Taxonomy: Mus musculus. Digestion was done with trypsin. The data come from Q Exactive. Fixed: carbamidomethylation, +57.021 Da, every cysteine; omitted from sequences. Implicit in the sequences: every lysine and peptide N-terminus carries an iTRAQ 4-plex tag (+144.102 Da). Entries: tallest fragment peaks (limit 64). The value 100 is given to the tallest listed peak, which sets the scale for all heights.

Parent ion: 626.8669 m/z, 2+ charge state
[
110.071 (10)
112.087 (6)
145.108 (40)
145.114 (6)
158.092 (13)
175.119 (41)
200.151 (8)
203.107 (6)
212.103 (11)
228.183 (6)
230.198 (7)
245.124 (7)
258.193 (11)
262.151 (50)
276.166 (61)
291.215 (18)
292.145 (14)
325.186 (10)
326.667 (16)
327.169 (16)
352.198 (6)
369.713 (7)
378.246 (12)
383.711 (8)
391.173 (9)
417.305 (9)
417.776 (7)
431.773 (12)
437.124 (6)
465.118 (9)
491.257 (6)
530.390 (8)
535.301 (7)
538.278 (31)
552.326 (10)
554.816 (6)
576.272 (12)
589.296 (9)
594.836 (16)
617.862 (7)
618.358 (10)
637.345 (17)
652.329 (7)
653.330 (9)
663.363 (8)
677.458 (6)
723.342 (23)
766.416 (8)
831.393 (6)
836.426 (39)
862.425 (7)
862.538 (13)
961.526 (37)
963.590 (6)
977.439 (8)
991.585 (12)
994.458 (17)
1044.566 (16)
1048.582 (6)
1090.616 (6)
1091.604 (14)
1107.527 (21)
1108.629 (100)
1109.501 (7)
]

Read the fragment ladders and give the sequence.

Taking the precursor at m/z 626.8669 with its charge of 2+, we get a neutral mass of 1251.719 Da.

Reading from the C-terminal end, the y series starts at water plus a proton (19.018):
y1 175.119: +156.101 = R
y2 262.151: +87.032 = S
y(n) 576.272: +314.121 = perhaps Q + W (order unknown)
y(n) 723.342: +147.070 = F
y(n) 836.426: +113.084 = L/I
Delta (MH+ - last y): 416.30 = K(+144.10) with the terminal +144.10

b series, reading in from the N-terminus, initial value a proton (1.007):
b1 417.305: +416.298 = K(+144.10) with the terminal +144.10
b2 530.390: +113.085 = L/I
b3 677.458: +147.068 = F
b5 862.538: +185.080 = perhaps A + N, or G + Q (order unknown)
b6 991.585: +129.047 = E
Step from the last b ion to MH+ less water: 243.13 = perhaps R + S (order unknown)

That gives KLF[185.080]ESR; these steps do not settle the rest. L is written for L/I.

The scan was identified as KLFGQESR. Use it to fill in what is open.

The gap of 185.080 is GQ, calculated 185.080.
Calculated mass 1251.718 Da; observed 1251.719 Da.

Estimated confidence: secure
Peak identities: 112.09: immonium R-NH3; 145.11: intact tag; 158.09: y1-NH3; 175.12: y1; 245.12: y2-NH3; 262.15: y2; 417.31: b1; 431.77: b5^2+; 530.39: b2; 576.27: y5; 617.86: prec-H2O^2+; 618.36: prec-NH3^2+; 677.46: b3; 723.34: y6; 836.43: y7; 862.54: b5; 963.59: a6; 991.59: b6